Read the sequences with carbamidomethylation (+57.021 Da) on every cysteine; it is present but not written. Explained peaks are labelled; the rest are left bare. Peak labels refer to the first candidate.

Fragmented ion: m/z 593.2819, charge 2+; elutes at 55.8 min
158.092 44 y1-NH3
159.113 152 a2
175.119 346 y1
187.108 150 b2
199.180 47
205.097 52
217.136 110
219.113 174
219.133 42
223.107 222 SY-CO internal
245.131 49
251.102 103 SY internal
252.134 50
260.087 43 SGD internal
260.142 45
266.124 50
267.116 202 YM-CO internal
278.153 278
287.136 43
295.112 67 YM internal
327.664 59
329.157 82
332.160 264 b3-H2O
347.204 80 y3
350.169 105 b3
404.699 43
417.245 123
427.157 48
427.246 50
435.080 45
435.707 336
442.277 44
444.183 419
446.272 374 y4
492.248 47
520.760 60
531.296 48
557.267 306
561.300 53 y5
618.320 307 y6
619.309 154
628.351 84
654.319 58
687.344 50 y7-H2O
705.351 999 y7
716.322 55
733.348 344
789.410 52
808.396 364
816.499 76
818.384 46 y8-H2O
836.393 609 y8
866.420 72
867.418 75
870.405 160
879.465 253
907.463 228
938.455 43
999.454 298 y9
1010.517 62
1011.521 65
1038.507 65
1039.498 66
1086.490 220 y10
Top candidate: VSYMSGDVATR
Estimated probability: 0.99
Mods: none
Elemental formula: C49H80N14O18S
Mass error: -0.3 ppm
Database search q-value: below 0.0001
Protein's organism: Ruegeria pomeroyi
Likely co-fragmented peptide: RGDDLPPGVMK, 2+, precursor 592.81. Ions: y2 at 278.153; b3 at 329.157; b4 at 444.183; y5 at 531.296; b5 at 557.267; y6 at 628.351; b6 at 654.319; b8 at 808.396; b9 at 907.463; b10 at 1038.507

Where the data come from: Species in the dataset: Alteromonas macleodii and Ruegeria pomeroyi DSS-3. Experimental condition: strain: DSS-3; material: cells; medium: acetate. Proteolytic enzyme: trypsin. MS used: Orbitrap Fusion.